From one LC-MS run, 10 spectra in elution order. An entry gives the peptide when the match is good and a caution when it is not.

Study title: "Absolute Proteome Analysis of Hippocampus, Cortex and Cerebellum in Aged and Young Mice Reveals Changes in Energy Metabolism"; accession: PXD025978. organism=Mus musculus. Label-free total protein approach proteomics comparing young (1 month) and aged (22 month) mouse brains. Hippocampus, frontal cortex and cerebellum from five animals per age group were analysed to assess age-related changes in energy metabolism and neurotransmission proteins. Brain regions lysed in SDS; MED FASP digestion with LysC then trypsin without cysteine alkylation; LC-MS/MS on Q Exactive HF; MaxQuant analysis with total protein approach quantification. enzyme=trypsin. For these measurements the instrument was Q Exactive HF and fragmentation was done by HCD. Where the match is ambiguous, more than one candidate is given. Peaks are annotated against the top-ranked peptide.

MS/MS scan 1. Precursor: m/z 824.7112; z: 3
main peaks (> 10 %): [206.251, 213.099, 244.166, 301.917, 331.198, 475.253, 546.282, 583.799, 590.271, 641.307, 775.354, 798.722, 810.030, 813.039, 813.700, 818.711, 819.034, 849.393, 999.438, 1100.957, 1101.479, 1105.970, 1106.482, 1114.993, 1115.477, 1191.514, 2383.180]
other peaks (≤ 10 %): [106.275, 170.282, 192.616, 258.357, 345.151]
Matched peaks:
- y2+ +PK, 244.166
- y3+ +S, 331.198
- y5+ +GS, 475.253
- y6+ +N(deam), 590.271
- y8+ +GQ, 775.354
- y12+, 1191.514
- b10++, 583.799
- b11++ +D, 641.307
- b15++, 849.393
- b18++ +GQN(deam), 999.438
- b21++ +GSS, 1114.993
- b21-H2O++, 1105.970
- b21-NH3++, 1106.482
- parent-H2O+++, 818.711
- parent-NH3+++, 819.034
Suggested sequence: TRWLHSGRGDDASEEGQN(deam)GSSPK
Confidence: 90%

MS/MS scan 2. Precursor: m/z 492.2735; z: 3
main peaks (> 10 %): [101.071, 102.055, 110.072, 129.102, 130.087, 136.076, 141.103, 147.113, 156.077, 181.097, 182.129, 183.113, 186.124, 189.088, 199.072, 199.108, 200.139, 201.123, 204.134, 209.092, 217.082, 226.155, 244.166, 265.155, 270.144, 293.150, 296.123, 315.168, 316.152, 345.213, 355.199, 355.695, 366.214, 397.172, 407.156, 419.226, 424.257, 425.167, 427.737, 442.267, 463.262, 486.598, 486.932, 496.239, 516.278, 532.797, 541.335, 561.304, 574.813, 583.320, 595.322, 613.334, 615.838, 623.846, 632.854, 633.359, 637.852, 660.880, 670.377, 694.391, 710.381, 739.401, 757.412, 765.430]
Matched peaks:
- y1+ +K, 147.113
- y2+ +G, 204.134
- y4+ +SQ, 419.226
- y5+ +P, 516.278
- y6+ +P, 613.334
- y7+ +P, 710.381
- y7++, 355.695
- y10++ +PRT, 532.797
- y11++ +T, 583.320
- y12++ +V, 632.854
- b7+, 765.430
- y1-H2O+, 129.102
- y1-NH3+, 130.087
- y2-H2O+, 186.124
- y3-NH3+, 315.168
- y6-H2O+, 595.322
- y11-NH3++, 574.813
- y12-H2O++, 623.846
- b3-NH3+, 293.150
- a2+, 183.113
- parent-NH3+++, 486.598
- imm. Q, 101.071
- parent-NH3+++ 13C, 486.932
- y12++ 13C, 633.359
Suggested sequence: N(-nh3)IVTPRTPPPSQGK
Confidence: 75%

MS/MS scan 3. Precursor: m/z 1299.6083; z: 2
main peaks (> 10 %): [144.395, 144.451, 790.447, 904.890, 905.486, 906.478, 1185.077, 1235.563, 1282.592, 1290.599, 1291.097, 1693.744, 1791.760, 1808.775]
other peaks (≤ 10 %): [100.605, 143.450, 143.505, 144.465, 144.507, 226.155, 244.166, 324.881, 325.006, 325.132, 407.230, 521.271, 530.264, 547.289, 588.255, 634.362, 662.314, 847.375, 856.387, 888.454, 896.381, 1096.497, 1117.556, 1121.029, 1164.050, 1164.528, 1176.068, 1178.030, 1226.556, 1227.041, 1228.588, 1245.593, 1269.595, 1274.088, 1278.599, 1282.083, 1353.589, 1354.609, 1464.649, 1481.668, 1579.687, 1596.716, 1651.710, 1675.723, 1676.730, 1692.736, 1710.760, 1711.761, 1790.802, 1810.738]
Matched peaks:
- y2+ +PK, 244.166
- y3+ +Y, 407.230
- y4+ +N, 521.271
- y5+ +L, 634.362
- y7+ +GV, 790.447
- y10+ +PDN(deam), 1117.556
- y20++, 1185.077
- b5+, 588.255
- b11+, 1353.589
- b12+ +Q, 1481.668
- b14+ +PD, 1693.744
- b14++, 847.375
- b15+ +N(deam), 1808.775
- b15++, 904.890
- b19++, 1096.497
- b20++ +Y, 1178.030
- b21++ +P, 1226.556
- y2-H2O+, 226.155
- y8-NH3+, 888.454
- y11-NH3+, 1228.588
- y20-H2O++, 1176.068
- b12-NH3+, 1464.649
- b14-H2O+, 1675.723
- b14-NH3+, 1676.730
- b15-NH3+, 1791.760
- b15-NH3++, 896.381
- parent-H2O++, 1290.599
- parent-NH3++, 1291.097
Suggested sequence: NDVCRPGRYYEQPDN(deam)GVLNYPK
Confidence: 99%

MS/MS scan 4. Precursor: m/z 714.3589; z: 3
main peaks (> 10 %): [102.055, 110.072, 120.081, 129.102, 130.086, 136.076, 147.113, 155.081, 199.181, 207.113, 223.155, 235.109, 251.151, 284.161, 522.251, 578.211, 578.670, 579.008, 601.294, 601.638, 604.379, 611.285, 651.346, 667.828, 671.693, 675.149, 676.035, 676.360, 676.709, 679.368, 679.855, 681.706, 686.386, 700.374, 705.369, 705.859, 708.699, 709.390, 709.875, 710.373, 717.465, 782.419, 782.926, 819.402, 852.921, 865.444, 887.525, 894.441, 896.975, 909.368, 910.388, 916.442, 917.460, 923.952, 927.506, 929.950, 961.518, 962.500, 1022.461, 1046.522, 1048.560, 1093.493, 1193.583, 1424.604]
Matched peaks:
- y1+ +K, 147.113
- y5+, 604.379
- y6+ +I, 717.465
- y8+ +DE, 961.518
- y9+ +S, 1048.560
- y14++, 782.419
- b5+, 578.211
- b8+ +PAY, 909.368
- b9+ +L, 1022.461
- b10+ +A, 1093.493
- b13+ +SDE, 1424.604
- y1-H2O+, 129.102
- y1-NH3+, 130.086
- imm. E, 102.055
- imm. H, 110.072
- imm. Y, 136.076
- y14++ 13C, 782.926
Suggested sequence: VN(-nh3)DEHPAYLASDEITTVRK
Confidence: 35%

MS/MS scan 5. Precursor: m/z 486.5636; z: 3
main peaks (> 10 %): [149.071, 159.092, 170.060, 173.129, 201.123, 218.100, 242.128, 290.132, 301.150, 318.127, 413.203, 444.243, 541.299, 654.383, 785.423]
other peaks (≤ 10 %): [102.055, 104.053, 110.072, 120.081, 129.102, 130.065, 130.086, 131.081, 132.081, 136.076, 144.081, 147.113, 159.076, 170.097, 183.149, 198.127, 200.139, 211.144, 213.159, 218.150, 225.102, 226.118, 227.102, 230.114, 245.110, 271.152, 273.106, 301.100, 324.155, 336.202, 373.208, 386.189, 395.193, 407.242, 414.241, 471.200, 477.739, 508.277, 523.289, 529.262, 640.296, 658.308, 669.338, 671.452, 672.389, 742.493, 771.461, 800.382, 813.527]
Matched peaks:
- y1+ +K, 147.113
- y3+ +GD(-h2o), 301.150
- y4+ +L, 414.241
- y5+ +D, 529.262
- y6+ +E, 658.308
- b3+ +VVH, 336.202
- b4+ +A, 407.242
- b6+ +FD, 669.338
- b7+ +M, 800.382
- y1-H2O+, 129.102
- y1-NH3+, 130.086
- y2-H2O+, 226.118
- y2-NH3+, 227.102
- y6-H2O+, 640.296
- imm. E, 102.055
- imm. M, 104.053
- imm. H, 110.072
- imm. F, 120.081
Suggested sequence: VVHAFDMEDLGD(-h2o)K
Confidence: 40%

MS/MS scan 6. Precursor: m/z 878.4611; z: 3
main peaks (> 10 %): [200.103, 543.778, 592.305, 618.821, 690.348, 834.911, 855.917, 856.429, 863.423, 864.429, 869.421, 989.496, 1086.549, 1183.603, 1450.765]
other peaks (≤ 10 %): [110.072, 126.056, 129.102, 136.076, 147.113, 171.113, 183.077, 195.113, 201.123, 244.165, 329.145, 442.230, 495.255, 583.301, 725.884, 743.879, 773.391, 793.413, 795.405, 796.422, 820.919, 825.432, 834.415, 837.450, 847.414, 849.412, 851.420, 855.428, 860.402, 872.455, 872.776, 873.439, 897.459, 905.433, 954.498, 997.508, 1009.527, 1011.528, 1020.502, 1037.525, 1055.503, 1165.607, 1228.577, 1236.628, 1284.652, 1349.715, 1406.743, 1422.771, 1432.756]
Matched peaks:
- y1+ +K, 147.113
- y5+, 690.348
- y8+ +PTT, 989.496
- y8++, 495.255
- y9+ +P, 1086.549
- y9++, 543.778
- y10+ +P, 1183.603
- y10++, 592.305
- y11+ +T, 1284.652
- b2+ +AQ, 200.103
- b3+ +E, 329.145
- b4+ +I, 442.230
- b9+, 954.498
- b11+ +PN, 1165.607
- b11++, 583.301
- b12+ +A, 1236.628
- b12++, 618.821
- b13+ +L, 1349.715
- b14+ +T, 1450.765
- b14++, 725.884
- y1-H2O+, 129.102
- y6-H2O+, 773.391
- b2-NH3+, 183.077
- b14-H2O+, 1432.756
- a14+, 1422.771
- parent-H2O+++, 872.455
- parent-NH3+++, 872.776
- internal PP, 195.113
Suggested sequence: AQEILARDGPNALTPPPTTPEW(diox)VK
Confidence: 85%

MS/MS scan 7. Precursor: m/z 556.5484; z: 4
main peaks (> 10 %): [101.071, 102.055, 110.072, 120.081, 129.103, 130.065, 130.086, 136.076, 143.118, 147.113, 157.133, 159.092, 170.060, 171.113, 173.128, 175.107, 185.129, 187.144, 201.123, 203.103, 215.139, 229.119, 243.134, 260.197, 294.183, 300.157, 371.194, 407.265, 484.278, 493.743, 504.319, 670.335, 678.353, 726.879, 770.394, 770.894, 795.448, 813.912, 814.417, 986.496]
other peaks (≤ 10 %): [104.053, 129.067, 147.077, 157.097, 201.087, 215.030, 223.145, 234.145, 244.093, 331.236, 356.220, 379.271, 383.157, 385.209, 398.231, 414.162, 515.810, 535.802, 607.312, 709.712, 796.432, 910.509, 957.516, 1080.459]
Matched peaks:
- y1+ +K, 147.113
- y2+ +L, 260.197
- y3+ +A, 331.236
- y8+, 957.516
- y9++ +L, 535.802
- y12++ +D(-h2o)GD, 670.335
- y13++ +L, 726.879
- y14++ +S, 770.394
- y15++ +S, 813.912
- b2+ +LA, 185.129
- b5+ +VEA, 484.278
- y1-H2O+, 129.103
- y1-NH3+, 130.086
- y6-NH3+, 796.432
- a2+, 157.133
- internal AVE, 300.157
- internal AVEA, 371.194
- internal LD(-h2o)GD, 383.157
- imm. E, 102.055
- imm. Y, 136.076
- y14++ 13C, 770.894
- y15++ 13C, 814.417
Suggested sequence: LAVEALSSLD(-h2o)GDLSGRYYALK
Confidence: 45%
Competing matches: LAVEALSSLDGD(-h2o)LSGRYYALK - 45%
Positional isomers that this scan does not fully resolve.

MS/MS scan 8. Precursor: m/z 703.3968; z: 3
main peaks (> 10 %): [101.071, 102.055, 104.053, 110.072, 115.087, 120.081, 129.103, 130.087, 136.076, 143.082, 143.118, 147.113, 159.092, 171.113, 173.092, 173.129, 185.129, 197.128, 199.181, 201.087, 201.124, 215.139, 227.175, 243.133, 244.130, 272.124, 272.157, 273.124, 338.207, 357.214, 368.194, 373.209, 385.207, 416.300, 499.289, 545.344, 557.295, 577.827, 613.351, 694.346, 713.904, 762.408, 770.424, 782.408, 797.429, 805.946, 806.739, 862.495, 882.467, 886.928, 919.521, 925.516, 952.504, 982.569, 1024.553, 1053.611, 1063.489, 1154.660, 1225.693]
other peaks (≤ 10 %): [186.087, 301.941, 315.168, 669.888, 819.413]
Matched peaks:
- y1+ +K, 147.113
- y3+ +LR, 416.300
- y4+ +E, 545.344
- y9+, 982.569
- y10+ +A, 1053.611
- y11+ +T, 1154.660
- y11++, 577.827
- y12+ +A, 1225.693
- y12++, 613.351
- y13++ +L, 669.888
- y15++ +NS, 770.424
- y16++ +A, 805.946
- y17++ +I, 862.495
- b2+ +AA, 143.082
- b3+ +E, 272.124
- b4+ +L, 385.207
- y1-H2O+, 129.103
- y1-NH3+, 130.087
- y16-NH3++, 797.429
- a2+, 115.087
- a3+, 244.130
- a4+, 357.214
- internal GL-CO, 143.118
- internal GL, 171.113
- internal AT, 173.092
- internal SL-CO, 173.129
- internal IA, 185.129
- internal AN, 186.087
- internal LI-CO, 199.181
- internal AE, 201.087
- internal SL, 201.124
- internal EL-CO, 215.139
- internal LI, 227.175
- internal EL, 243.133
- internal NSL, 315.168
- internal SLAT, 373.209
- imm. E, 102.055
Suggested sequence: AAELIANSLATAGD(-h2o)GLIELRK
Confidence: 80%

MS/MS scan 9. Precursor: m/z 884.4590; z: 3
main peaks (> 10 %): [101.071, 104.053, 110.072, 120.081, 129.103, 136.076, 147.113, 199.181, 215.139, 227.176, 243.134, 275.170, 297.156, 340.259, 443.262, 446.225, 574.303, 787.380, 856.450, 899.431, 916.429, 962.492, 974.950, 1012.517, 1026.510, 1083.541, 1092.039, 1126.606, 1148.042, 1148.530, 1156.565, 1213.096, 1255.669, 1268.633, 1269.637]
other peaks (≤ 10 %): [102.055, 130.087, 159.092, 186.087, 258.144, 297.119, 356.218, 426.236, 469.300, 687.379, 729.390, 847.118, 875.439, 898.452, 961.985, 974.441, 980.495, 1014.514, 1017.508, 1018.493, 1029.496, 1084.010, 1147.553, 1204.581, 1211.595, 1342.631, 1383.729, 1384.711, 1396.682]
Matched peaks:
- y1+ +K, 147.113
- y2+ +Q, 275.170
- y4+ +PA, 443.262
- y5+ +M, 574.303
- y6+ +L, 687.379
- y8+ +D(-h2o)D, 899.431
- y9+ +I, 1012.517
- y10+ +A, 1083.541
- y11+ +Q, 1211.595
- y12+ +G, 1268.633
- y13+ +Q, 1396.682
- y17++, 961.985
- y18++ +E, 1026.510
- y19++ +M, 1092.039
- y20++ +E, 1156.565
- y21++ +I, 1213.096
- y22++ +L, 1269.637
- b2+ +LL, 227.176
- b3+ +I, 340.259
- b4+ +E, 469.300
- b6+ +ME, 729.390
- b10+, 1255.669
- b11+ +Q, 1383.729
- y1-H2O+, 129.103
- y1-NH3+, 130.087
- y2-NH3+, 258.144
- y4-NH3+, 426.236
- y18-H2O++, 1017.508
- y20-H2O++, 1147.553
- y20-NH3++, 1148.042
- y21-NH3++, 1204.581
- a2+, 199.181
- internal QG, 186.087
- internal IE-CO, 215.139
- internal IE, 243.134
- internal PAQ, 297.156
- internal LIE, 356.218
- imm. Q, 101.071
- imm. E, 102.055
- imm. M, 104.053
- y17++ 13C, 962.492
Suggested sequence: LLIEMEQRLEQGQAID(-h2o)DLMPAQK
Confidence: 45%
Competing matches: LLIEMEQRLEQGQAIDD(-h2o)LMPAQK - 45%
Positional isomers that this scan does not fully resolve.

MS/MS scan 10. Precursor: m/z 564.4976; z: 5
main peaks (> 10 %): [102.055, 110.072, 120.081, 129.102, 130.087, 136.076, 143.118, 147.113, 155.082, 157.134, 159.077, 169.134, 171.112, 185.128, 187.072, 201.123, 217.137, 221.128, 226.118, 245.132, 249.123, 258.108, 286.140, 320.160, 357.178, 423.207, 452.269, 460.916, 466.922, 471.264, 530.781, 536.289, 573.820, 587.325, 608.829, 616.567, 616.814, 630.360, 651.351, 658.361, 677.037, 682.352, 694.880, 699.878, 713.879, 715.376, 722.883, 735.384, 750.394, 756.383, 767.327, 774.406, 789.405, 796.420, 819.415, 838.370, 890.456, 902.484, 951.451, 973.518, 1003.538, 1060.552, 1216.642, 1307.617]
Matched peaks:
- y1+ +K, 147.113
- y7+, 789.405
- y8+ +L, 902.484
- y9+ +A, 973.518
- y10+ +S, 1060.552
- y10++, 530.781
- y11++ +L, 587.325
- y13++ +GA, 651.351
- y14++ +P, 699.878
- y14+++, 466.922
- b2+ +VA, 171.112
- b3+ +D, 286.140
- b4+ +A, 357.178
- b14+, 1307.617
- y1-H2O+, 129.102
- y1-NH3+, 130.087
- a2+, 143.118
- internal PGA, 226.118
- internal ADA, 258.108
- imm. H, 110.072
Suggested sequence: VADALASAAGHLDDLPGALSALSD(-h2o)LHAHK
Confidence: 30%
Competing matches: VADALASAAGHLDDLPGALSALS(-h2o)DLHAHK - 10%
Positional isomers that this scan does not fully resolve.